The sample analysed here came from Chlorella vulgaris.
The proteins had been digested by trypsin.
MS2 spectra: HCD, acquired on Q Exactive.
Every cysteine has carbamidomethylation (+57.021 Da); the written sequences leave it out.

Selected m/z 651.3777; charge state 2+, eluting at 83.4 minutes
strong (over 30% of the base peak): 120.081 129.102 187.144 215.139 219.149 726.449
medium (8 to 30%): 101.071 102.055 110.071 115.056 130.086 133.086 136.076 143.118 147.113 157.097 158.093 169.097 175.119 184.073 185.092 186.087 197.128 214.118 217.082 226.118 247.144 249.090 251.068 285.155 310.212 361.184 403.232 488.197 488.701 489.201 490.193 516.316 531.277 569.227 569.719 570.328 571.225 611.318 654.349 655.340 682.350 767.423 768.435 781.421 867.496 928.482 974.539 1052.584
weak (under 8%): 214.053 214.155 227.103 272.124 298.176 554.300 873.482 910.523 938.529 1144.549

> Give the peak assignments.
147.113 y1 +K, 403.232 y4 +NAA, 516.316 y5 +L, 726.449 y7 +PL, 873.482 y8 +M(ox), 974.539 y9 +T, 215.139 b2 +IT, 129.102 y1-H2O, 130.086 y1-NH3, 197.128 b2-H2O, 310.212 b3-H2O, 655.340 b6-H2O, 768.435 b7-H2O, 187.144 a2

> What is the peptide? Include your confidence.
ITLTM(ox)PLLNAAK, 99%

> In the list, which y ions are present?
y1, y4, y5, y7, y8 and y9.

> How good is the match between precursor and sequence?
We calculate m/z 651.3785, so the error is -1.2 ppm.

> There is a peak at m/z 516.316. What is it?
m/z 516.316 is assigned as y5, that is, the last 5 residues (LNAAK), charge 1+.